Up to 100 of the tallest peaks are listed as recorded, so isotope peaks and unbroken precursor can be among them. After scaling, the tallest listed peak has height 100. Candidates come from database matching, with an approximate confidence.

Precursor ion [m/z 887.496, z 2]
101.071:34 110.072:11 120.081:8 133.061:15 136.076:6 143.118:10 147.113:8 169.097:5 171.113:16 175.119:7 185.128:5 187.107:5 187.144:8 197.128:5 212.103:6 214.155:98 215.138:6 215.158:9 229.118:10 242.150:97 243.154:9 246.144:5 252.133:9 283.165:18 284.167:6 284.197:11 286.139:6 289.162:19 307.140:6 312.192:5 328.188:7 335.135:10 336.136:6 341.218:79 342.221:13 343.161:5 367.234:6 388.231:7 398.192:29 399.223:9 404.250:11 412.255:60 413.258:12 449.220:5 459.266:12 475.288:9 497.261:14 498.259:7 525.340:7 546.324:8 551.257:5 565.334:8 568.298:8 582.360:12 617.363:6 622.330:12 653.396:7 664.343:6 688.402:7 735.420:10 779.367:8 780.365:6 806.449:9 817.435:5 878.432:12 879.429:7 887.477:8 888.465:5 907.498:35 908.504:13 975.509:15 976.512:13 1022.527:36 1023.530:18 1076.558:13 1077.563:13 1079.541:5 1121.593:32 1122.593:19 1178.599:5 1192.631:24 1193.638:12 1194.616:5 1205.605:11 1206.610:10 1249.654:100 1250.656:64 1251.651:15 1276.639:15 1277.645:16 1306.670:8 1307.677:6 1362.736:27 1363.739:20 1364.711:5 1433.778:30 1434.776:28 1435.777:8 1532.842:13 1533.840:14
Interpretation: [+57.0215]-ALVALGAVDTALYAVGGR [likely, 70%]
Fragment ions:
y1	175.12
y3	289.16
y4	388.23
y5	459.27
y6	622.33
y7	735.42
y8	806.45
y9	907.50
y10	1022.53
y11	1121.59
y12	1192.63
y13	1249.65
y14	1362.74
y15	1433.78
y16	1532.84
b2	242.15
b3	341.22
b4	412.26
b5	525.34
b6	582.36
b7	653.40
a1	101.07
a2	214.16
internal VA-CO	143.12
internal VA	171.11
internal AL	185.13
internal LVA	284.20
internal AVD	286.14
internal GAVD	343.16
Imm-Y	136.08
a2 isotope	215.16
b2 isotope	243.15
b3 isotope	342.22
b4 isotope	413.26
y9 isotope	908.50
y10 isotope	1023.53
y11 isotope	1122.59
y12 isotope	1193.64
y13 isotope	1250.66
y13 2nd isotope	1251.65
y14 isotope	1363.74
y15 isotope	1434.78
y15 2nd isotope	1435.78
y16 isotope	1533.84

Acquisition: Experimental condition: organism: Mus musculus infected with Toxoplasma gondii; material: serum; treatment: infection with T. gondii RH tachyzoites; time: 60 h post-infection; extract: immunoprecipitation with anti-ESA mouse serum, SDS-PAGE. The digest was prepared with trypsin. The mass spectrometer was Q Exactive HF.